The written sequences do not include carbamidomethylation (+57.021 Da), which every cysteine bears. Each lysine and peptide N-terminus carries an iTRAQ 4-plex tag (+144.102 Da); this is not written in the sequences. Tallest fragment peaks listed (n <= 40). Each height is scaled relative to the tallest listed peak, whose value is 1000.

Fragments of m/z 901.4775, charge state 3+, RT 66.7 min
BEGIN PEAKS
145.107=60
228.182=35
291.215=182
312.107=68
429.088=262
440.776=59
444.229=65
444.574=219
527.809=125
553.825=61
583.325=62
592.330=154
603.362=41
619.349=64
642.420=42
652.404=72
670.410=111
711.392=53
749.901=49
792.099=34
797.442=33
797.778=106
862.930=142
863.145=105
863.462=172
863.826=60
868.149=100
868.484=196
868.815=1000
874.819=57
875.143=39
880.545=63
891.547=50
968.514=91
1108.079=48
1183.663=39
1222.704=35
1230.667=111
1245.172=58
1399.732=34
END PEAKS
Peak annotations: 291.215 y1 +K | 619.349 y4 +NDV | 891.547 y5 +K | 527.809 y6^2+ +Y | 1183.663 y7 +E | 592.330 y7^2+ | 1399.732 y9 +TD | 749.901 y10^2+ +V | 797.778 y17^3+ | 312.107 b1 +S(ph) | 583.325 y7-H2O^2+ | 670.410 b4-H3PO4 | 880.545 b6-H3PO4 | 440.776 b6-H3PO4^2+ | 553.825 b8-H3PO4^2+ | 603.362 b9-H3PO4^2+ | 711.392 b11-H3PO4^2+ | 1108.079 b16-H3PO4^2+ | 868.815 p-H3PO4^3+ | 145.107 tag ion
Best match: S(ph)PSKPLPEVTDEYKNDVK
Estimated confidence: 0.90
Alternative assignments: SPS(ph)KPLPEVTDEYKNDVK (confidence 0.05)
Mods: phosphorylation on S1 | Molecular formula: C106[13C]12H193N26[15N]4O39P | Calculated monoisotopic mass: 2701.4063 Da | Precursor error: +1.6 ppm | Cleavages seen: 8 of 17 | Protein: Lupus La protein (SSB, P05455) | Neutral mass: 2701.411 Da | Residues the ladder does not order: P2-E8, T10-D11, N15-V17

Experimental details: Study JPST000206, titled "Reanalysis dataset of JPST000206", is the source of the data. The sample material stems from Homo sapiens. Quantitative phosphoproteomics comparing a metastatic clone of the colorectal cancer cell line HCT116 with its non-metastatic parent clone. Experimental condition: strain: HCT116; material: cells; extract: IMAC phosphopeptide enrichment; itraq mix: metastatic clone (116, 117) and non-metastatic parent clone (114, 115). Digestion: trypsin. The experiment used LTQ Orbitrap Velos as its mass spectrometer.